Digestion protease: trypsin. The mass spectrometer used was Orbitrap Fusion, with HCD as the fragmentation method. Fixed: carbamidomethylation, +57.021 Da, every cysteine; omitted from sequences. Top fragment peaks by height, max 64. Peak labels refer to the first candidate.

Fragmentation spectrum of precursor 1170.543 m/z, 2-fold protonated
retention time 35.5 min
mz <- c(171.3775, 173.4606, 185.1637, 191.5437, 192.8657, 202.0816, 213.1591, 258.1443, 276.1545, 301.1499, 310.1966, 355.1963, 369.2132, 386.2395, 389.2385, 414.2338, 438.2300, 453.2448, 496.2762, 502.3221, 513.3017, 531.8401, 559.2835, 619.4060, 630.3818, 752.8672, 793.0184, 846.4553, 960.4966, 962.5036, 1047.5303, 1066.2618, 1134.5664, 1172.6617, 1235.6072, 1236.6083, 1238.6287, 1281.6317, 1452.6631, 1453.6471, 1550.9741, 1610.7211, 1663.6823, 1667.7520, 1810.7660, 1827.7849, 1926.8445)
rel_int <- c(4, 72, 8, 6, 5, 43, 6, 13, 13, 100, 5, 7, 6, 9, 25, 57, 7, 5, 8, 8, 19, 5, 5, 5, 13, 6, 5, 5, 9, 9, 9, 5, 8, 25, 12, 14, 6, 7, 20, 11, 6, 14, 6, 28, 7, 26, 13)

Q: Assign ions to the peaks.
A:
m/z 276.1545: y(2)+
m/z 389.2385: y(3)+
m/z 502.3221: y(4)+
m/z 630.3818: y(5)+
m/z 846.4553: y(7)+
m/z 960.4966: y(8)+
m/z 1047.5303: y(9)+
m/z 1134.5664: y(10)+
m/z 1235.6072: y(11)+
m/z 1452.6631: y(13)+
m/z 1610.7211: y(15)+
m/z 1667.7520: y(16)+
m/z 1827.7849: y(17)+
m/z 1926.8445: y(18)+
m/z 202.0816: b(2)+
m/z 301.1499: b(3)+
m/z 414.2338: b(4)+
m/z 513.3017: b(5)+
m/z 258.1443: y(2)-H2O+
m/z 1810.7660: y(17)-NH3+
m/z 496.2762: b(5)-NH3+
m/z 386.2395: a(4)+
m/z 185.1637: internal VL-CO
m/z 213.1591: internal VL
m/z 1236.6083: y(11)+ isotope

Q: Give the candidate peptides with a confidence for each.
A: SNVLVCGGTGCTSSNSEQIIEK
P(correct): 0.99
Other candidates: none close

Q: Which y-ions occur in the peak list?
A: y2, y3, y4, y5, y7, y8, y9, y10, y11, y13, y15, y16, y17 and y18.

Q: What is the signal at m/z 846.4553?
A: Identity of m/z 846.4553: y(7)+ - the last 7 residues (SEQIIEK), charge 1+.

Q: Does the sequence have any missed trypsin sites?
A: No, none.